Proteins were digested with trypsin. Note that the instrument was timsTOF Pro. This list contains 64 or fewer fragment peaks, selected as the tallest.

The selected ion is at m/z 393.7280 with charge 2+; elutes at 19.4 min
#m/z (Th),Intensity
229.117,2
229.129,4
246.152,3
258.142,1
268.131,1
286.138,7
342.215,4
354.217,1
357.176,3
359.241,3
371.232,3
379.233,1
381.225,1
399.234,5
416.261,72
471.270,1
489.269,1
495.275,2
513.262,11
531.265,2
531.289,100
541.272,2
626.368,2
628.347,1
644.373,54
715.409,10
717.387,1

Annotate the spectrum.
229.117  int LD
229.129  y_2-NH3
286.138  int LDG
342.215  y_3-NH3
357.176  int ALDG
359.241  y_3
399.234  y_4-NH3
416.261  y_4
531.289  y_5
626.368  y_6-H2O
644.373  y_6
715.409  y_7

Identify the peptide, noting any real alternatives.
AALDGIAR
Certainty: 99%

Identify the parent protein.
Small ribosomal subunit protein uS2 (rpsB, Q57CX7), residues 221 to 228.